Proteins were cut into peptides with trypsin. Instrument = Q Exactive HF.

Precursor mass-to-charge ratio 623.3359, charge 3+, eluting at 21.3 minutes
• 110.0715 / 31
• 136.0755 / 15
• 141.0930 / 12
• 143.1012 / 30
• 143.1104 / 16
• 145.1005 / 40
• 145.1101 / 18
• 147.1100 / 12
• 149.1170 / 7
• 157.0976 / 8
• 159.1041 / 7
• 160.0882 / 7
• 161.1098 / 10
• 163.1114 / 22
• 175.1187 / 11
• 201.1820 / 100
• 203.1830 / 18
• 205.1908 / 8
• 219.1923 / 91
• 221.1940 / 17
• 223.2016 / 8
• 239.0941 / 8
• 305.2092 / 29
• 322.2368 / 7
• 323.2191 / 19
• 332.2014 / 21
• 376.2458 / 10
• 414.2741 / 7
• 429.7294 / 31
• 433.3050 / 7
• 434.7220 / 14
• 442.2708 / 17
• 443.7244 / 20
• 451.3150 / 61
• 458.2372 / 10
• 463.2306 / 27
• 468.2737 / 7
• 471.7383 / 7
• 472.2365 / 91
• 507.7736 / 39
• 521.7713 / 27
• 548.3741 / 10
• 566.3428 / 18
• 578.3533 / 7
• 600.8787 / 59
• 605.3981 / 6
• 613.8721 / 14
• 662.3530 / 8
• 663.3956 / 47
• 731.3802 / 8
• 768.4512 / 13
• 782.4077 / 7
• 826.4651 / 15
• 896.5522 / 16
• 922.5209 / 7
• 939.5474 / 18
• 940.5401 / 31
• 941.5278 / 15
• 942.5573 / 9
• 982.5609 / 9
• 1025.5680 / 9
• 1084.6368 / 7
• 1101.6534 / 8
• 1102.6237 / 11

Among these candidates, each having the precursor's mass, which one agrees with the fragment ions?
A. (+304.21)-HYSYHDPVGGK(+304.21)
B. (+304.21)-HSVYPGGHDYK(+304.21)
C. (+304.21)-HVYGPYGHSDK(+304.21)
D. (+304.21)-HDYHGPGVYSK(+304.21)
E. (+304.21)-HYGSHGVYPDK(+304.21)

(+304.21)-HYGSHGVYPDK(+304.21), candidate E. Matches (b and y ions) = 2 for A, 2 for B, 3 for C, 2 for D and 10 for E.

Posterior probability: 99%
Marked peaks: b6++ = 472.2365 | y1 = 451.3150 | y3 = 663.3956 | immonium H = 110.0715 | cleaved tag = 305.2092 | b7++ = 521.7713 | b6-H2O++ = 463.2306 | y3++ = 332.2014 | b5++ = 443.7244 | y2 = 566.3428 | b1 = 442.2708 | immonium Y = 136.0755 | y4 = 826.4651 | b5-H2O++ = 434.7220 | b3 = 662.3530 | b4-H2O = 731.3802 | y1-H2O = 433.3050 | a1 = 414.2741